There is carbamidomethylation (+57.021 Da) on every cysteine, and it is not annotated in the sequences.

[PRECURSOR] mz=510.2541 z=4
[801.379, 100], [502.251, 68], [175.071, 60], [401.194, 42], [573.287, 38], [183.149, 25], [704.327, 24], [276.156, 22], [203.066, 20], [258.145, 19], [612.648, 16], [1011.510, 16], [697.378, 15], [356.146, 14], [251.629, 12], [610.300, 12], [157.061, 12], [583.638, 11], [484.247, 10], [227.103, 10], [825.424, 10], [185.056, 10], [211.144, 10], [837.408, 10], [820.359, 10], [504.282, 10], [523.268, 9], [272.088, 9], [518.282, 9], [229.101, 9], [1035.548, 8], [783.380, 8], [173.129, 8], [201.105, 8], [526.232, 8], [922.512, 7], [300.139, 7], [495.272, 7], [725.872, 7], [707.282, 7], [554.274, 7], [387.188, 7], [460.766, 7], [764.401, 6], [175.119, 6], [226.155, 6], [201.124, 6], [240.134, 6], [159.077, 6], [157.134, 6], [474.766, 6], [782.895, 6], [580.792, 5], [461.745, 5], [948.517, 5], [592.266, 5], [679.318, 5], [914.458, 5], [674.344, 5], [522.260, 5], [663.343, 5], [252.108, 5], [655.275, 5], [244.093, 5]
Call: DSSALNHSSKPLPMAPEEK (0.99)
Modifications: none
Molecular formula: C86H140N24O31S
Matched intensity: 74%
Bond coverage: 11 of 18
Taxon: Mus musculus
Measured neutral mass: 2036.987 Da
Order not shown by the fragments: D1-S2, A4-L5, H7-K10, P16-E17, E18-K19
Ions assigned:
[801.379, 100] = y7, [502.251, 68] = y4, [175.071, 60] = a2, [401.194, 42] = y7^2, [573.287, 38] = y5, [183.149, 25] = internal-PL-28, [704.327, 24] = y6, [276.156, 22] = y2, [203.066, 20] = b2, [258.145, 19] = y2-18, [612.648, 16] = y17^3, [1011.510, 16] = y9, [697.378, 15] = unassigned, [356.146, 14] = internal-PEE, [251.629, 12] = y4^2, [610.300, 12] = b12-18^2, [157.061, 12] = unassigned, [583.638, 11] = y16^3, [484.247, 10] = y13^3, [227.103, 10] = internal-PE, [825.424, 10] = unassigned, [185.056, 10] = b2-18, [211.144, 10] = internal-PL, [837.408, 10] = unassigned, [820.359, 10] = unassigned, [504.282, 10] = unassigned, [523.268, 9] = unassigned, [272.088, 9] = b3-18, [518.282, 9] = unassigned, [229.101, 9] = internal-PM, [1035.548, 8] = unassigned, [783.380, 8] = unassigned, [173.129, 8] = unassigned, [201.105, 8] = internal-PM-28, [526.232, 8] = internal-PMAPE, [922.512, 7] = unassigned, [300.139, 7] = internal-PMA, [495.272, 7] = unassigned, [725.872, 7] = y13^2, [707.282, 7] = unassigned, [554.274, 7] = unassigned, [387.188, 7] = y3-18, [460.766, 7] = unassigned, [764.401, 6] = unassigned, [175.119, 6] = unassigned, [226.155, 6] = internal-KP, [201.124, 6] = unassigned, [240.134, 6] = unassigned, [159.077, 6] = internal-SA, [157.134, 6] = unassigned, [474.766, 6] = unassigned, [782.895, 6] = y14^2, [580.792, 5] = unassigned, [461.745, 5] = unassigned, [948.517, 5] = unassigned, [592.266, 5] = unassigned, [679.318, 5] = unassigned, [914.458, 5] = y8, [674.344, 5] = unassigned, [522.260, 5] = y14^3, [663.343, 5] = unassigned, [252.108, 5] = internal-NH, [655.275, 5] = internal-PMAPEE, [244.093, 5] = unassigned

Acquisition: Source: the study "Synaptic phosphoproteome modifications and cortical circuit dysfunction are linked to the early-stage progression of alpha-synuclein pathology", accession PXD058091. This one is from Mus musculus. Digestion was done with trypsin. The mass spectrometer used was Orbitrap Fusion Lumos, with HCD as the fragmentation method.